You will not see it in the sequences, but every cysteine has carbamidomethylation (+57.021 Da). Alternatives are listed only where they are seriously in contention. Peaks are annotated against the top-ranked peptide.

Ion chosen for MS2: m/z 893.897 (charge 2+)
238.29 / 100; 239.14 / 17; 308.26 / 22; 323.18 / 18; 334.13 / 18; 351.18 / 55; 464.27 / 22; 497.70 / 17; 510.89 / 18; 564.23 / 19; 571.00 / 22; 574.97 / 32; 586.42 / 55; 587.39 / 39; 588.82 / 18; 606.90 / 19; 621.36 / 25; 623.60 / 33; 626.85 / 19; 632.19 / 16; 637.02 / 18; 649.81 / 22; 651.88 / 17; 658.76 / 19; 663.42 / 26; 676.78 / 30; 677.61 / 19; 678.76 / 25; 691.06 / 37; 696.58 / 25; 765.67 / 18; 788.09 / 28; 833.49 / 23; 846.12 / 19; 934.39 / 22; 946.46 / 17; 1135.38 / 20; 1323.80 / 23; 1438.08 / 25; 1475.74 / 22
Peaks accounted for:
586.42  y6
1323.80  y13
238.29  b2
351.18  b3
464.27  b4
649.81  b12^2
323.18  a3
Proposed peptide: [Carbamyl]-GHIISDGGCTCPGDVAK - 35% or something unlisted - 65%

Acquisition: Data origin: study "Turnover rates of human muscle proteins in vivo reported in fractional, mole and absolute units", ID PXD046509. Species: Homo sapiens. Sample conditions: material: vastus lateralis muscle; clinical group: healthy, physically active; treatment: daily deuterium oxide (D2O) intake; time: day 8 of D2O intake. Digestion: trypsin. Spectra from Q Exactive HF, fragmentation method HCD. Fragment masses are of low resolution, good to about 0.5 m/z.